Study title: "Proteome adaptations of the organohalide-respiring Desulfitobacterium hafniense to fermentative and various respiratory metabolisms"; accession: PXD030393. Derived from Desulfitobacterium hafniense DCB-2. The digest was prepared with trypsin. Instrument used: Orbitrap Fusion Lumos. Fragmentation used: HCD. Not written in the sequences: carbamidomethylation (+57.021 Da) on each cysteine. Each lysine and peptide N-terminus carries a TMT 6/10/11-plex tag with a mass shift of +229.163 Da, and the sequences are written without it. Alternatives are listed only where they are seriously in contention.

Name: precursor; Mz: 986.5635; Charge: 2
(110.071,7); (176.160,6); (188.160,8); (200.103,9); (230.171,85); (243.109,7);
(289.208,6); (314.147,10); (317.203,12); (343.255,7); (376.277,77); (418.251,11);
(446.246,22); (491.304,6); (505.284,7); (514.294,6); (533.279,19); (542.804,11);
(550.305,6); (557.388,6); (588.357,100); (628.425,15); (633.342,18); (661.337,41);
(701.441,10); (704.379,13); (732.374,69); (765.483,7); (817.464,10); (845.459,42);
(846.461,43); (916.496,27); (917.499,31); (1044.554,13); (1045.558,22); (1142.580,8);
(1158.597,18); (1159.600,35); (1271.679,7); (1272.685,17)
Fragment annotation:
m/z 376.277: y1
m/z 491.304: y2
m/z 588.357: y3
m/z 701.441: y4
m/z 317.203: b1
m/z 446.246: b2
m/z 533.279: b3
m/z 661.337: b4
m/z 732.374: b5
m/z 845.459: b6
m/z 916.496: b7
m/z 1044.554: b8
m/z 1158.597: b9
m/z 1271.679: b10
m/z 289.208: a1
m/z 418.251: a2
m/z 505.284: a3
m/z 633.342: a4
m/z 704.379: a5
m/z 817.464: a6
m/z 200.103: internal-QA
m/z 243.109: internal-QN
m/z 314.147: internal-AQN
m/z 230.171: tag ion
m/z 846.461: b6 iso1
m/z 917.499: b7 iso1
Proposed peptides:
1. SESQALAQNLIPDK | 0.99
PTMs: only the fixed ones
Formula: C80[13C]8H148N20[15N]2O28
Monoisotopic mass: 1971.1043 Da
Mass error: +4.2 ppm
Matched intensity: 81%
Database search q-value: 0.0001
Source protein: Transcription termination/antitermination protein NusA (nusA, B8FR09)
Position in protein: 339-352
Organism: Desulfitobacterium hafniense
Neutral mass: 1971.112 Da
Order not fixed by the main ion series: none